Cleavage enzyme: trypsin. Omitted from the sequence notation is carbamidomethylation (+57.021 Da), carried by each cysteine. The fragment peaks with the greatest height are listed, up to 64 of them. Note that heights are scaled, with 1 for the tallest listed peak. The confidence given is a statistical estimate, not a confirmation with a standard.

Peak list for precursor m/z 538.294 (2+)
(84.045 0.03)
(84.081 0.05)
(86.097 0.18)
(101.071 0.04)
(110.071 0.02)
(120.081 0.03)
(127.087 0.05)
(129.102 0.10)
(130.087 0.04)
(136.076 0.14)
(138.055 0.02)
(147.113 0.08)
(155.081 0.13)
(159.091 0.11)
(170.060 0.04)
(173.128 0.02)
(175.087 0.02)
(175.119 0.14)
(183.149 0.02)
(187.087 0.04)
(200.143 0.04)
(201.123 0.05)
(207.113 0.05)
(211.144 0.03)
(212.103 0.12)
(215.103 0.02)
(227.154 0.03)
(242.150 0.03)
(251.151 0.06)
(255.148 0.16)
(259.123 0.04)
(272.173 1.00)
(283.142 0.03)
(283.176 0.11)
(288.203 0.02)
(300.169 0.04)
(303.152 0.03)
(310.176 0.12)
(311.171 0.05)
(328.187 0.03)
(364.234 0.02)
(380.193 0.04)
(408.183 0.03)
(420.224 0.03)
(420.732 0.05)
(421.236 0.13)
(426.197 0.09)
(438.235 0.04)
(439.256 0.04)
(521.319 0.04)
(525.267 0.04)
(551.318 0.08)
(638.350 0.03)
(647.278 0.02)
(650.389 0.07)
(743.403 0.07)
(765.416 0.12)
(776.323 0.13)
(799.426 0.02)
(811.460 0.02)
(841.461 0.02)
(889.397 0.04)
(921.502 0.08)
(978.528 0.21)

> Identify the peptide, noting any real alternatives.
PGGVDVLQYK (prob. 99%)

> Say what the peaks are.
978.528 (y9), 86.097 (L/I immonium), 136.076 (Y immonium), 155.081 (b2), 310.176 (y2), 212.103 (b3), 765.416 (y6), 283.176 (a4), 129.102 (y1-H2O), 426.197 (b5), 551.318 (y4), 921.502 (y8), 147.113 (y1), 650.389 (y5), 84.081 (K-NH3 immonium), 127.087 (a2), 311.171 (b4), 438.235 (y3), 130.087 (y1-NH3), 101.071 (Q immonium), 525.267 (b6), 420.224 (y3-H2O), 84.045 (Q-NH3 immonium), 638.350 (b7), 328.187 (internal-DVL), 408.183 (b5-H2O)

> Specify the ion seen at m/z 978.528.
m/z 978.528 = y9; the last 9 residues (GGVDVLQYK), charge 1+.

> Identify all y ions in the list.
y1, y2, y3, y4, y5, y6, y8 and y9.

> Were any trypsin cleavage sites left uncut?
Zero.

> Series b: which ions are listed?
b2, b3, b4, b5, b6 and b7.